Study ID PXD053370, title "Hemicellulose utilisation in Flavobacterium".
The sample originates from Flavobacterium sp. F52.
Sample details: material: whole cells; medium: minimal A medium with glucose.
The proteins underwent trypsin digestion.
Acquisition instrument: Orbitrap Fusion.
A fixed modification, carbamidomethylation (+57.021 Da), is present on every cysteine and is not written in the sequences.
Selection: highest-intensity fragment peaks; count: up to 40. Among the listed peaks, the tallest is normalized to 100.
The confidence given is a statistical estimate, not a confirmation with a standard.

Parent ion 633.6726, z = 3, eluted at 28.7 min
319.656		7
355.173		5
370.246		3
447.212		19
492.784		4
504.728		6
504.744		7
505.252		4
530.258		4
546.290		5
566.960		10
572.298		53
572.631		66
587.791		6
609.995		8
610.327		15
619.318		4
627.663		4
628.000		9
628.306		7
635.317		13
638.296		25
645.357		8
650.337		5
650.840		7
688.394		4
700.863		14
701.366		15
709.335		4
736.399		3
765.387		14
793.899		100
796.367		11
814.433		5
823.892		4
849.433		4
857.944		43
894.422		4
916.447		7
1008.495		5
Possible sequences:
1. ALKGETVQRPPVWMMR (90%)
Monoisotopic mass: 1898.0019 Da
Precursor error: -3.1 ppm
Share of listed intensity explained: 68%
Backbone bonds with an ion: 7 of 15
Protein: Uroporphyrinogen decarboxylase (hemE, A0AAC9D139)
Position in protein: 22-37
Precursor neutral mass: 1897.996 Da
Residues whose order the peaks leave open: V7-R9, P10-R16
Explained peaks: y7 = 916.447, y10^2+ +VQR = 650.337, y11^2+ +T = 700.863, y12^2+ +E = 765.387, y13^2+ +G = 793.899, y14^2+ +K = 857.944, y14^3+ = 572.298, y15^3+ +L = 609.995, b4 = 370.246, y14-NH3^2+ = 849.433, prec-H2O^3+ = 627.663, prec-NH3^3+ = 628.000, y14^3+ iso1 = 572.631, y15^3+ iso1 = 610.327, y10^2+ iso1 = 650.840, y11^2+ iso1 = 701.366